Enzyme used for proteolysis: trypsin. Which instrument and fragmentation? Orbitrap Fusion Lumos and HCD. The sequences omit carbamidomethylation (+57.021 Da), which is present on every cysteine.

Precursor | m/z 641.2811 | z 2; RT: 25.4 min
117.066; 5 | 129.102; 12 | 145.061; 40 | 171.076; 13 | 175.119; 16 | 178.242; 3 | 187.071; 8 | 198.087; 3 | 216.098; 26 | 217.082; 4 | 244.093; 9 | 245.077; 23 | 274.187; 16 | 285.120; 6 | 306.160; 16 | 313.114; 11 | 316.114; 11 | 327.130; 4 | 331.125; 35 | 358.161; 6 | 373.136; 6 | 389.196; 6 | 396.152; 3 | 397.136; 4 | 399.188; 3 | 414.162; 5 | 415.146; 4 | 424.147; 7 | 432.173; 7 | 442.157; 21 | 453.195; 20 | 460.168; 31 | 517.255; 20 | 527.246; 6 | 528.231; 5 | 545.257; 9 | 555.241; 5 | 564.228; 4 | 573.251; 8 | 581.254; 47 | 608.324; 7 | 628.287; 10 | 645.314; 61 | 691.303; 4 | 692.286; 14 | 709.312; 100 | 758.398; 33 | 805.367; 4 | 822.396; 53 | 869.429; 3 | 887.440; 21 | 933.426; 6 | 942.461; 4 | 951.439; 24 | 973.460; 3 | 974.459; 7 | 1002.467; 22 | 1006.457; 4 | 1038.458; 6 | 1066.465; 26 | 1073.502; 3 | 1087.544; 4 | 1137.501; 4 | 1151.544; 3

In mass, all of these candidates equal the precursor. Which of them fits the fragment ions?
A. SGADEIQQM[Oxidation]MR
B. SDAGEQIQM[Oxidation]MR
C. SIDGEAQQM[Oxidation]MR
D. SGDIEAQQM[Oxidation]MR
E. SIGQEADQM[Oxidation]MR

(A)

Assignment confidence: 90%
Alternative assignments: SGADEIQQMM[Oxidation]R - 10%
Annotation, taking the likeliest candidate:
* 117.07 = a2
* 145.06 = b2
* 175.12 = y1
* 187.07 = AD internal
* 198.09 = b3-H2O
* 216.10 = b3
* 217.08 = DE-CO internal
* 244.09 = GAD internal
* 245.08 = DE internal
* 306.16 = y2
* 313.11 = b4-H2O
* 316.11 = ADE internal
* 331.13 = b4
* 358.16 = DEI internal
* 373.14 = GADE internal
* 389.20 = y3-CH4SO
* 432.17 = a5
* 442.16 = b5-H2O
* 453.20 = y3
* 460.17 = b5
* 517.26 = y4-CH4SO
* 545.26 = a6
* 555.24 = b6-H2O
* 564.23 = y4-NH3
* 573.25 = b6
* 581.25 = y4
* 645.31 = y5-CH4SO
* 692.29 = y5-NH3
* 709.31 = y5
* 758.40 = y6-CH4SO
* 805.37 = y6-NH3
* 822.40 = y6
* 887.44 = y7-CH4SO
* 933.43 = y7-H2O
* 951.44 = y7
* 1002.47 = y8-CH4SO
* 1066.47 = y8
* 1073.50 = y9-CH4SO
* 1137.50 = y9